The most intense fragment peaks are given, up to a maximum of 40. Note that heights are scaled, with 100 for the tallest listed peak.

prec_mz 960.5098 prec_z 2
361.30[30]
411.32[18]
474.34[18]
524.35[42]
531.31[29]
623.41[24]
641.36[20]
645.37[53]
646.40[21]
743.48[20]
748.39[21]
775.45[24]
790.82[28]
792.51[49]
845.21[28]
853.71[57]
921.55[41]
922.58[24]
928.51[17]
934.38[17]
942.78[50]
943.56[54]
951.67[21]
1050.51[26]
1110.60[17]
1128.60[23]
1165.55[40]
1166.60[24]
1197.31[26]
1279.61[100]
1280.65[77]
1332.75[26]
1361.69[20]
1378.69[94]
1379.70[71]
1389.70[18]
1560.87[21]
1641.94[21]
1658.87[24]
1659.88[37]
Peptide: TIITIVNDEEFNGLVSR 99%
Mods: none
Formula: C84H138N22O29
Calculated mass: 1919.0000 Da
Matched intensity: 75%
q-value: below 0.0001
Precursor neutral mass: 1919.005 Da
Stretches of unproven order: T1-I2, I3-I5, S16-R17
Ions assigned:
361.30[30] y3
411.32[18] b4-H2O
474.34[18] y4
524.35[42] b5-H2O
531.31[29] y5
623.41[24] b6-H2O
641.36[20] b6
645.37[53] y6
646.40[21] y6 iso1
743.48[20] ?
748.39[21] ?
775.45[24] y7-NH3
790.82[28] ?
792.51[49] y7
845.21[28] ?
853.71[57] y15(2+)
921.55[41] y8
922.58[24] y8 iso1
928.51[17] ?
934.38[17] ?
942.78[50] ?
943.56[54] ?
951.67[21] prec-H2O(2+)
1050.51[26] y9
1110.60[17] b10-H2O
1128.60[23] b10
1165.55[40] y10
1166.60[24] y10 iso1
1197.31[26] ?
1279.61[100] y11
1280.65[77] y11 iso1
1332.75[26] ?
1361.69[20] y12-NH3 or a12
1378.69[94] y12
1379.70[71] y12 iso1
1389.70[18] b12
1560.87[21] ?
1641.94[21] b15-NH3
1658.87[24] b15
1659.88[37] ?

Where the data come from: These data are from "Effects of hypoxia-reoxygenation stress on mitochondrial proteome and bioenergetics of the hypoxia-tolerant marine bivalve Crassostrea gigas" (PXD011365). organism=Magallana gigas. Conditions of this sample: material: gill mitochondria; extract: phosphoprotein-enriched mitochondrial proteins. Digestion protease: trypsin. Fragments were measured at unit resolution, so match them within 0.5 m/z.